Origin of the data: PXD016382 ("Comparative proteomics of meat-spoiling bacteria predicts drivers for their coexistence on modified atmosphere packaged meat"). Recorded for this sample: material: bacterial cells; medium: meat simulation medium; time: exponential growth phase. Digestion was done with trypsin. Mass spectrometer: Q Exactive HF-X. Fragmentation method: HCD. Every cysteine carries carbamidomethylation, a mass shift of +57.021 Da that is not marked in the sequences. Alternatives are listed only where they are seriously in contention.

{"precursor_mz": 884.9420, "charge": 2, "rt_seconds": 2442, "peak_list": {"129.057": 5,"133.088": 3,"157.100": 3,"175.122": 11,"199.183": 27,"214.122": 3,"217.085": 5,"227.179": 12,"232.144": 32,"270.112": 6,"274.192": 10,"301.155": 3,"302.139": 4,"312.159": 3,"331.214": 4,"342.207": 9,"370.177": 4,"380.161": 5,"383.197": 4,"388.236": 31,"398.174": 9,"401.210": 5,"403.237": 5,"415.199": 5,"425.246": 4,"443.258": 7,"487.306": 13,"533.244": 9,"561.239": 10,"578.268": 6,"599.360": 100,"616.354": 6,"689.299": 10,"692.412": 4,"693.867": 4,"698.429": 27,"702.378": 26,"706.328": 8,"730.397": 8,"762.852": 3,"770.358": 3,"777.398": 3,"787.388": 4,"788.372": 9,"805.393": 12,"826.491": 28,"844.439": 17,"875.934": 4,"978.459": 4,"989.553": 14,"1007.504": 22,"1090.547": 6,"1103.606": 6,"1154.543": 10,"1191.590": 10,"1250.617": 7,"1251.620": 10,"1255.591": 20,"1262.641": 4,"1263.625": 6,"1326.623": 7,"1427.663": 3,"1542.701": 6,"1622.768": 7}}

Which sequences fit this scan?
  LIDTATM(+15.99)YNNEVGVGR [secure, 99%]

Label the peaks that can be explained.
232.144: y2, 388.236: y4, 199.183: a2, 1007.504: y9, 1255.591: y11, 844.439: y8, 487.306: y5, 227.179: b2, 175.122: y1, 1191.590: y11-CH4SO, 1154.543: y10, 342.207: b3, 730.397: y7, 1326.623: y12, 443.258: b4, 1542.701: y14, 616.354: y6, 1090.547: y10-CH4SO, 401.210: int IDTA, 425.246: b4-H2O, 875.934: precursor-H2O^2, 331.214: y3, 214.122: int GVG, 762.852: y14-H2O^2

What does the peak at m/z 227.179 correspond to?
It is b2 at m/z 227.179: the first 2 residues (LI), charge 1+.

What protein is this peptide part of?
Aldo/keto reductase (CKN69_01795, A0A2R7ZZE3, Carnobacterium divergens), residues 46 to 61; it is shared, with other genes numbering 1.

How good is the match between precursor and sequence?
Theoretical m/z 884.9304; mass error +13.2 ppm.